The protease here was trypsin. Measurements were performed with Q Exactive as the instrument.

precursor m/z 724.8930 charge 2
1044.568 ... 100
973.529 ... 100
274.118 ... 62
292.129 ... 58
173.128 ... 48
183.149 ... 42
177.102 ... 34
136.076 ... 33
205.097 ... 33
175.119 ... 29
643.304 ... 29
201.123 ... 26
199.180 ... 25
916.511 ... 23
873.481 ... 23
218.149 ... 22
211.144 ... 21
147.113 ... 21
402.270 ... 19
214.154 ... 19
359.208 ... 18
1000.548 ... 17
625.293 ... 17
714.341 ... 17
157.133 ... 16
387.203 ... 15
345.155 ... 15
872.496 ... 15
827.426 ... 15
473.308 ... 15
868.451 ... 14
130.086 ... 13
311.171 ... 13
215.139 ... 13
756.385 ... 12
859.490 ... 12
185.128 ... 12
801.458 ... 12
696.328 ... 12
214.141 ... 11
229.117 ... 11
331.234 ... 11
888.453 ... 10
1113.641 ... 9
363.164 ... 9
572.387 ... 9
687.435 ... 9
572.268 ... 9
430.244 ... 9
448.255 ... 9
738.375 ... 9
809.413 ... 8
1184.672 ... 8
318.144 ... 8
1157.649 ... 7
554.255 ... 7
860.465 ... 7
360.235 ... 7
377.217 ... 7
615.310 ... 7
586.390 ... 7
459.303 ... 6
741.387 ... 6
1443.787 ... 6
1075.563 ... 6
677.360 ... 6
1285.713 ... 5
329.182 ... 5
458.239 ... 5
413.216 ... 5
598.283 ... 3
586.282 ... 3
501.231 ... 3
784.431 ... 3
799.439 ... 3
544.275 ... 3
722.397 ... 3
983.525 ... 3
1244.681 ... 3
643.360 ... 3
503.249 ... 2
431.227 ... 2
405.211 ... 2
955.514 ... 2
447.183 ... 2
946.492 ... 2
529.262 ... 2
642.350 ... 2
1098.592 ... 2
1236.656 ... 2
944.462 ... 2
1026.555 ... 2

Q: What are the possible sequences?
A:
  GFSIAGGGDTLAAIAK	0.99

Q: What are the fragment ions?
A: y1-NH3+ (130.09), y1+ (147.11), int(IA-CO) (157.13), a2+ (177.10), int(IA) (185.13), y2-NH3+ (201.12), b2+ (205.10), int(TL) (215.14), y2+ (218.15), b3-H2O+ (274.12), b3+ (292.13), int(SIAG) (329.18), y3+ (331.23), a4+ (377.22), b4-H2O+ (387.20), y4+ (402.27), b4+ (405.21), y9++ (430.24), b5-H2O+ (458.24), y5+ (473.31), y6+ (586.39), y7+ (687.44), y9+ (859.49), y10+ (916.51), y11-H2O+ (955.51), y11+ (973.53), y12-H2O+ (1026.56), y12+ (1044.57), y13+ (1157.65), y14+ (1244.68)

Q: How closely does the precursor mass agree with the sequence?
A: Theoretical m/z = 724.8908, thus error = +3.0 ppm.

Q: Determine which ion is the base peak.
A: The peak at m/z 1044.568 is assigned to y12+, which represents the last 12 residues (AGGGDTLAAIAK), charge 1+.